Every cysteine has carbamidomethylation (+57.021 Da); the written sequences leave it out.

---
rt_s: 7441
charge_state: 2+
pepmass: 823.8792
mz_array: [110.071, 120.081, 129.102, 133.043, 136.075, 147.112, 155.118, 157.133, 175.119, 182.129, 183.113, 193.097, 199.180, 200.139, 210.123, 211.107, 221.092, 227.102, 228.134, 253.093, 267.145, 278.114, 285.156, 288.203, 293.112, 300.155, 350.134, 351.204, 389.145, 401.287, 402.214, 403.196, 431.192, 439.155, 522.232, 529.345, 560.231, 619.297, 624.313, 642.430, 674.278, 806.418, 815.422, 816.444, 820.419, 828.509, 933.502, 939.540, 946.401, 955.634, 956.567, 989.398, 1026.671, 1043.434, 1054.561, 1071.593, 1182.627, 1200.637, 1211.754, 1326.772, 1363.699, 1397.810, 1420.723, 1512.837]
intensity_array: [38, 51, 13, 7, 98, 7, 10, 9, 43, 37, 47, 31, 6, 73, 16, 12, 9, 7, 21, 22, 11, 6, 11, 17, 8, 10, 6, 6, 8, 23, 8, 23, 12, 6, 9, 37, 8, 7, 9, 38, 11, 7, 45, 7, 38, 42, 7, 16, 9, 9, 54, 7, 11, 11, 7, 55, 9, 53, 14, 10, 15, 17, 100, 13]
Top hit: DGFSFCIPVSADGFK
P(correct): 0.90
PTMs: only the fixed ones; Chemical formula: C75H107N17O23S; Calculated monoisotopic mass: 1645.7446 Da; Share of listed intensity explained: 10%; Backbone bonds with an ion: 4 of 14; From protein: E3 SUMO-protein ligase RanBP2 (Ranbp2, Q9ERU9); Position in protein: 1722-1736; Measured neutral mass: 1645.744 Da; Order taken from the database: D1-C6, P8-D12, G13-F14
Annotation: 147.112 (y1) | 351.204 (y3) | 820.419 (y8) | 933.502 (y9) | 129.102 (y1-H2O) | 389.145 (b4-H2O) | 120.081 (imm. F) | 133.043 (imm. C(cam))
Likely co-fragmented peptide: QVGYEDQWLQLLR (2+), giving 175.119 (y1) | 228.134 (b2) | 285.156 (b3) | 288.203 (y2) | 401.287 (y3) | 529.345 (y4) | 642.430 (y5) | 828.509 (y6) | 956.567 (y7) | 1071.593 (y8) | 1200.637 (y9) | 1363.699 (y10) | 1420.723 (y11)

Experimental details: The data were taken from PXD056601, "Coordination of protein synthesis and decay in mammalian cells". The sample originates from Mus musculus. Digestion of the proteins employed trypsin. The mass spectrometer used was Orbitrap Exploris 480, with HCD as the fragmentation method.